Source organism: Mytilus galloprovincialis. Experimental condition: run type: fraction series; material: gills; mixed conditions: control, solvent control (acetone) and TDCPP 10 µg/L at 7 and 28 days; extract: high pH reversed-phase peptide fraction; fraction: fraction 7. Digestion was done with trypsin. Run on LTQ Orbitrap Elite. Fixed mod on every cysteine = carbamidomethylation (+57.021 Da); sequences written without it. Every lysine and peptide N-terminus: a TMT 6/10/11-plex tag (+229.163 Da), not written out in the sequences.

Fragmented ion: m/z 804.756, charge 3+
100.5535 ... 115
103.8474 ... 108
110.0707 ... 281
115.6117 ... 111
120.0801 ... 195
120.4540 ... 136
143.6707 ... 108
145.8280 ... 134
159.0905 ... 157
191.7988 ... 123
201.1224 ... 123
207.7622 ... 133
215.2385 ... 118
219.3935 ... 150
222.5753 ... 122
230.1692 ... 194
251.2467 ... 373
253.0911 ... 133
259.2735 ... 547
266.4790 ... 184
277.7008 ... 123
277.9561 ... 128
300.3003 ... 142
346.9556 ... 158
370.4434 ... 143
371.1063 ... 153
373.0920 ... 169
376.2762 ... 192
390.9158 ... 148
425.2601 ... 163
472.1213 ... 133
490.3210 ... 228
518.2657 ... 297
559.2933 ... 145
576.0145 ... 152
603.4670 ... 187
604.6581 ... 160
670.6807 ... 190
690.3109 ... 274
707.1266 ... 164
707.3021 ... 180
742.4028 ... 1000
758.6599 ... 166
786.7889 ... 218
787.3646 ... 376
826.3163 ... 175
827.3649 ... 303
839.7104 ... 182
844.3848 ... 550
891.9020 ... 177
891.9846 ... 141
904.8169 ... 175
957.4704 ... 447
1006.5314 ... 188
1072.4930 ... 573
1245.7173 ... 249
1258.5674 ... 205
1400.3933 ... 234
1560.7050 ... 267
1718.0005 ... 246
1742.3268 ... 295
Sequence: FIHDIVSLWDIGPGDQQSR
Estimated confidence: secure, 99%
PTMs: only the fixed ones
Elemental formula: C106[13C]4H167N28[15N]O32
Share of listed intensity explained: 38%
Bonds covered: 9 of 18
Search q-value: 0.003
Source protein: VWFA domain-containing protein (MGAL_10B019110, A0A8B6EJR9)
Position in protein: 54-72
Explained peaks: 742.4028 b4, 1072.4930 y10, 844.3848 y8, 957.4704 y9, 787.3646 y7, 827.3649 y8-NH3, 518.2657 y4, 110.0707 imm H, 690.3109 y6, 490.3210 b2, 1258.5674 y11, 120.0801 imm F, 230.1692 whole tag, 159.0905 imm W